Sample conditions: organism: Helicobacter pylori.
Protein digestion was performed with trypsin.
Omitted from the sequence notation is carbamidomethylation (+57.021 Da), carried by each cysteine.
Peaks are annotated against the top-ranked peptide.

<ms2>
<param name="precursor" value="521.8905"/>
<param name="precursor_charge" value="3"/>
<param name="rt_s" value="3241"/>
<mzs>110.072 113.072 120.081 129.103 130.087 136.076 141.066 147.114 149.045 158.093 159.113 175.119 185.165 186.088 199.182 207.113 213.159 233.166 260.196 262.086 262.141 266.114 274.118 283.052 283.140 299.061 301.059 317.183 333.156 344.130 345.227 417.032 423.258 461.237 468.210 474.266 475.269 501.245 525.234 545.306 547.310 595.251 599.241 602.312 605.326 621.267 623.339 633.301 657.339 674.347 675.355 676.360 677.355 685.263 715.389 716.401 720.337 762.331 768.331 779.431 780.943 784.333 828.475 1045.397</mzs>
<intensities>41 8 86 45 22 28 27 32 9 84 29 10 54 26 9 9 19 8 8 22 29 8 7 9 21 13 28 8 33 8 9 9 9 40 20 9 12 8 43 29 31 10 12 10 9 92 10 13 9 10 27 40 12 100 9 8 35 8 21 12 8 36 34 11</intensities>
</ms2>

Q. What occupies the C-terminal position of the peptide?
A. Lysine, symbol K.

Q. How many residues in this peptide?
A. Residue count: 14.

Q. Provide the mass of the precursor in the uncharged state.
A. Subtract 1.00728 from the m/z and multiply the result by 3: 1562.650 Da.

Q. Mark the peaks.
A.
120.081  F immonium
129.103  y1-H2O
130.087  y1-NH3
147.114  y1
158.093  a2
186.088  b2
317.183  y3-CH4SO
333.156  b3
461.237  y5-CH4SO
468.210  y4
501.245  b5-H2O
525.234  y5
621.267  y6-CH4SO
633.301  b6
685.263  y6
720.337  y7-CH4SO
762.331  b7-H2O
784.333  y7
1045.397  y9

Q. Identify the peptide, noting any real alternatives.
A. NAFSVNM[Oxidation]VCGSSM[Oxidation]K (prob. 0.99)